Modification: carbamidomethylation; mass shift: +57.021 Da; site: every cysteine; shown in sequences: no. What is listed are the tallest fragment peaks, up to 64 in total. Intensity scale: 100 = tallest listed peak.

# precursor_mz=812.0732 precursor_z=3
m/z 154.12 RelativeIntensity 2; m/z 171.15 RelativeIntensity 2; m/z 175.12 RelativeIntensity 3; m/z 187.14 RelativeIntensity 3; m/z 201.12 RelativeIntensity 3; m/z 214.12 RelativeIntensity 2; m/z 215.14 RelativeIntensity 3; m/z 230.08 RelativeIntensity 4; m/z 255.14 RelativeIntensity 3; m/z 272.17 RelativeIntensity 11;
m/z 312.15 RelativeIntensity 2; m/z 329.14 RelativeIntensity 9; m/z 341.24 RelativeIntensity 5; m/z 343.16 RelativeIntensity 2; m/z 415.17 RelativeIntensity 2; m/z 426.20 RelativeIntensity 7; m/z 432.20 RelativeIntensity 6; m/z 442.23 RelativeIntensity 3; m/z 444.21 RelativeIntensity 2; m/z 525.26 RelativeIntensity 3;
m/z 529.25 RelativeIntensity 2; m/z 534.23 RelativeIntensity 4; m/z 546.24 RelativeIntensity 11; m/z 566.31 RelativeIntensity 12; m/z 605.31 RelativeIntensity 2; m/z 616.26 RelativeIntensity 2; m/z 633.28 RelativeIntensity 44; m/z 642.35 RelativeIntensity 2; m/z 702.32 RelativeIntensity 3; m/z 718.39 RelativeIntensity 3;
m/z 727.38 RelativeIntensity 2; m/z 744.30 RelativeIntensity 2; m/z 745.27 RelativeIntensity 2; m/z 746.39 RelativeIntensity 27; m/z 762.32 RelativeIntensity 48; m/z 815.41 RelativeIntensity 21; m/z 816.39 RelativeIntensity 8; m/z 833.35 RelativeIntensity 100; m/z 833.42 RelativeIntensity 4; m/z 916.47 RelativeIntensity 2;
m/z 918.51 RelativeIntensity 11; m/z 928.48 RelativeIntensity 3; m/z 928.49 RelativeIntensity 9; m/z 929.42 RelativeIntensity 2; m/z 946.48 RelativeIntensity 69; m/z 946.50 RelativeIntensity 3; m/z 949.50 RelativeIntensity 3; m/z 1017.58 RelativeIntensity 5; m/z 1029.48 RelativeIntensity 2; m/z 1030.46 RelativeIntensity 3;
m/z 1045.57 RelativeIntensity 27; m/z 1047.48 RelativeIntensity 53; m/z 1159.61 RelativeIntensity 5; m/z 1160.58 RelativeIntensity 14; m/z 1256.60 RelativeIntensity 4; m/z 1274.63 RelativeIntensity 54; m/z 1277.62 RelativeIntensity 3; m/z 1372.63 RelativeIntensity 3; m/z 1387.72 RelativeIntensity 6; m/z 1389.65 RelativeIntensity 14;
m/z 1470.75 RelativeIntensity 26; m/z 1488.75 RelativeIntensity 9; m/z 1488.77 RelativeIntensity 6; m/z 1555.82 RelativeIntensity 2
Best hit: M(diox)RDVVLSIVNDLTIAESNCPR
Estimated confidence: 0.65
Labelled peaks:
m/z 154.12 RelativeIntensity 2 assignment ?; m/z 171.15 RelativeIntensity 2 assignment ?; m/z 175.12 RelativeIntensity 3 assignment y1; m/z 187.14 RelativeIntensity 3 assignment internal LT-28; m/z 201.12 RelativeIntensity 3 assignment internal LS; m/z 214.12 RelativeIntensity 2 assignment internal VN; m/z 215.14 RelativeIntensity 3 assignment internal LT; m/z 230.08 RelativeIntensity 4 assignment internal ND; m/z 255.14 RelativeIntensity 3 assignment y2-17; m/z 272.17 RelativeIntensity 11 assignment y2;
m/z 312.15 RelativeIntensity 2 assignment ?; m/z 329.14 RelativeIntensity 9 assignment internal VND; m/z 341.24 RelativeIntensity 5 assignment ?; m/z 343.16 RelativeIntensity 2 assignment internal NDL; m/z 415.17 RelativeIntensity 2 assignment y3-17; m/z 426.20 RelativeIntensity 7 assignment ?; m/z 432.20 RelativeIntensity 6 assignment y3; m/z 442.23 RelativeIntensity 3 assignment internal IVND; m/z 444.21 RelativeIntensity 2 assignment internal NDLT; m/z 525.26 RelativeIntensity 3 assignment ?;
m/z 529.25 RelativeIntensity 2 assignment ?; m/z 534.23 RelativeIntensity 4 assignment b4; m/z 546.24 RelativeIntensity 11 assignment y4; m/z 566.31 RelativeIntensity 12 assignment ?; m/z 605.31 RelativeIntensity 2 assignment ?; m/z 616.26 RelativeIntensity 2 assignment y5-17; m/z 633.28 RelativeIntensity 44 assignment y5; m/z 642.35 RelativeIntensity 2 assignment ?; m/z 702.32 RelativeIntensity 3 assignment ?; m/z 718.39 RelativeIntensity 3 assignment a6;
m/z 727.38 RelativeIntensity 2 assignment ?; m/z 744.30 RelativeIntensity 2 assignment y6-18; m/z 745.27 RelativeIntensity 2 assignment ?; m/z 746.39 RelativeIntensity 27 assignment b6; m/z 762.32 RelativeIntensity 48 assignment y6; m/z 815.41 RelativeIntensity 21 assignment b7-18; m/z 816.39 RelativeIntensity 8 assignment b7-17; m/z 833.35 RelativeIntensity 100 assignment y7; m/z 833.42 RelativeIntensity 4 assignment b7; m/z 916.47 RelativeIntensity 2 assignment ?;
m/z 918.51 RelativeIntensity 11 assignment a8; m/z 928.48 RelativeIntensity 3 assignment ?; m/z 928.49 RelativeIntensity 9 assignment b8-18; m/z 929.42 RelativeIntensity 2 assignment y8-17; m/z 946.48 RelativeIntensity 69 assignment ?; m/z 946.50 RelativeIntensity 3 assignment b8; m/z 949.50 RelativeIntensity 3 assignment ?; m/z 1017.58 RelativeIntensity 5 assignment a9; m/z 1029.48 RelativeIntensity 2 assignment y9-18; m/z 1030.46 RelativeIntensity 3 assignment y9-17;
m/z 1045.57 RelativeIntensity 27 assignment b9; m/z 1047.48 RelativeIntensity 53 assignment y9; m/z 1159.61 RelativeIntensity 5 assignment b10; m/z 1160.58 RelativeIntensity 14 assignment y10; m/z 1256.60 RelativeIntensity 4 assignment ?; m/z 1274.63 RelativeIntensity 54 assignment b11; m/z 1277.62 RelativeIntensity 3 assignment ?; m/z 1372.63 RelativeIntensity 3 assignment ?; m/z 1387.72 RelativeIntensity 6 assignment b12; m/z 1389.65 RelativeIntensity 14 assignment y12;
m/z 1470.75 RelativeIntensity 26 assignment b13-18; m/z 1488.75 RelativeIntensity 9 assignment ?; m/z 1488.77 RelativeIntensity 6 assignment b13; m/z 1555.82 RelativeIntensity 2 assignment ?

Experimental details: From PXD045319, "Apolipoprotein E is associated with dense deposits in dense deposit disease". The sample originates from Homo sapiens. Experimental condition: material: laser-microdissected glomeruli (FFPE kidney biopsy); clinical group: dense deposit disease. Enzymatic digestion was performed using trypsin.